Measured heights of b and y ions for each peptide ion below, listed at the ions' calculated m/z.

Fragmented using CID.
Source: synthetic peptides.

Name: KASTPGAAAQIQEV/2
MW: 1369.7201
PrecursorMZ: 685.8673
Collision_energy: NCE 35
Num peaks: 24
200.14 1 b(2)
247.13 6 y(2)
287.17 3 b(3)
375.19 16 y(3)
388.22 31 b(4)
442.24 1 b(10)++
485.27 2 b(5)
488.27 16 y(4)
498.78 6 b(11)++
542.29 2 b(6)
562.81 8 b(12)++
613.33 30 b(7)
616.33 14 y(5)
627.33 100 b(13)++
755.40 19 b(9)
758.40 19 y(7)
829.44 2 y(8)
883.46 31 b(10)
886.46 1 y(9)
983.52 66 y(10)
996.55 54 b(11)
1084.56 8 y(11)
1124.61 49 b(12)
1171.60 2 y(12)

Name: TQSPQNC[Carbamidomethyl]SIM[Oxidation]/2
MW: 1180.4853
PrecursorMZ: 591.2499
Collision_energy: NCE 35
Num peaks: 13
279.14 8 y(2)
317.15 22 b(3)
366.17 23 y(3)
414.20 1 b(4)
526.20 64 y(4)
542.26 70 b(5)
640.24 41 y(5)
656.30 41 b(6)
768.30 3 y(6)
816.33 23 b(7)
865.35 100 y(7)
903.36 11 b(8)
1016.45 41 b(9)

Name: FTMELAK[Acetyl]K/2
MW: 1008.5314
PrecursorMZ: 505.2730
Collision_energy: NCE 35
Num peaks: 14
147.11 2 y(1)
249.12 31 b(2)
317.22 15 y(2)
380.16 2 b(3)
381.21 18 y(6)++
388.26 25 y(3)
431.74 3 y(7)++
501.34 3 y(4)
622.29 8 b(5)
630.38 29 y(5)
693.33 5 b(6)
761.42 100 y(6)
862.47 9 y(7)
863.43 15 b(7)

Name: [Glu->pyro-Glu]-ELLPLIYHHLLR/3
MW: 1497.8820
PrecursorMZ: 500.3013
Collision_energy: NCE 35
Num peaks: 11
269.68 2 y(4)++
338.21 6 b(3)
419.74 18 y(6)++
435.26 2 b(4)
476.28 15 y(7)++
532.82 8 y(8)++
538.35 1 y(4)
548.34 3 b(5)
581.35 100 y(9)++
637.89 4 y(10)++
661.43 2 b(6)

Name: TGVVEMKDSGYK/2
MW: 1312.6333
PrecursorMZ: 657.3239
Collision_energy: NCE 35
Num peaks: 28
258.14 28 b(3)
310.18 5 y(2)
357.21 8 b(4)
367.20 4 y(3)
373.20 2 b(7)++
414.70 8 y(7)++
430.71 1 b(8)++
454.23 100 y(4)
474.23 2 b(9)++
479.22 5 y(8)++
486.26 13 b(5)
502.74 2 b(10)++
528.76 89 y(9)++
569.26 34 y(5)
578.29 32 y(10)++
584.27 4 b(11)++
606.80 20 y(11)++
617.30 13 b(6)
697.35 34 y(6)
745.39 6 b(7)
828.39 71 y(7)
860.42 71 b(8)
947.45 3 b(9)
957.43 90 y(8)
1004.47 5 b(10)
1056.50 56 y(9)
1155.57 3 y(10)
1167.54 13 b(11)

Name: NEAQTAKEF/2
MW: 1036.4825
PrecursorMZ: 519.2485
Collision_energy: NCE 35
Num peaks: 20
166.09 41 y(1)
244.09 32 b(2)
295.13 11 y(2)
298.16 5 y(5)++
315.13 21 b(3)
362.19 5 y(6)++
372.19 7 b(7)++
397.71 4 y(7)++
423.22 27 y(3)
436.71 44 b(8)++
443.19 17 b(4)
462.23 20 y(8)++
494.26 100 y(4)
544.24 11 b(5)
595.31 52 y(5)
615.27 25 b(6)
723.37 40 y(6)
743.37 20 b(7)
794.40 77 y(7)
872.41 51 b(8)

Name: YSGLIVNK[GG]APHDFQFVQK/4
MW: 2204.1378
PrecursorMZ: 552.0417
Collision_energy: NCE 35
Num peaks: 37
251.10 11 b(2)
261.16 1 y(4)++
308.12 2 b(3)
374.24 2 y(3)
398.72 1 y(6)++
421.21 7 b(4)
432.23 2 b(11)+++
456.23 3 y(7)++
470.58 5 b(12)+++
486.92 8 y(11)+++
495.27 3 b(8)++
519.60 12 b(13)+++
521.31 6 y(4)
524.76 50 y(8)++
530.79 4 b(9)++
534.29 22 b(5)
557.96 2 y(13)+++
573.29 26 y(9)++
595.65 22 y(14)+++
608.81 23 y(10)++
633.36 10 b(6)
644.33 1 b(16)+++
647.85 3 b(11)++
649.37 10 y(5)
652.35 100 y(16)+++
681.37 72 y(17)+++
705.36 1 b(12)++
729.88 13 y(11)++
778.90 9 b(13)++
786.90 72 y(12)++
796.44 2 y(6)
836.43 19 y(13)++
842.93 1 b(14)++
892.98 9 y(14)++
911.46 3 y(7)
916.46 2 b(15)++
1145.57 2 y(9)

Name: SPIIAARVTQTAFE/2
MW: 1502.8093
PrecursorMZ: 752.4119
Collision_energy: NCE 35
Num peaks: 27
295.13 40 y(2)
298.18 2 b(3)
366.17 4 y(3)
411.26 3 b(4)
467.21 29 y(4)
476.25 1 y(8)++
482.30 5 b(5)
519.31 3 b(10)++
553.33 4 b(6)
569.83 22 b(11)++
595.27 17 y(5)
605.35 65 b(12)++
678.89 100 b(13)++
696.32 11 y(6)
708.90 1 y(13)++
709.44 7 b(7)
795.39 3 y(7)
808.50 20 b(8)
909.55 32 b(9)
951.49 5 y(8)
1022.53 6 y(9)
1037.61 70 b(10)
1093.56 7 y(10)
1138.66 19 b(11)
1206.65 3 y(11)
1209.69 78 b(12)
1356.76 1 b(13)

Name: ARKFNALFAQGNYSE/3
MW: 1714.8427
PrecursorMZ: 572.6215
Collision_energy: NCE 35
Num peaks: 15
235.09 23 y(2)
398.16 8 y(3)
401.24 11 b(7)++
474.77 24 b(8)++
503.31 2 b(4)
510.29 20 b(9)++
512.20 7 y(4)
602.83 6 b(11)++
659.85 43 b(12)++
697.28 7 y(6)
741.39 100 b(13)++
768.32 11 y(7)
784.90 94 b(14)++
801.47 2 b(7)
915.38 4 y(8)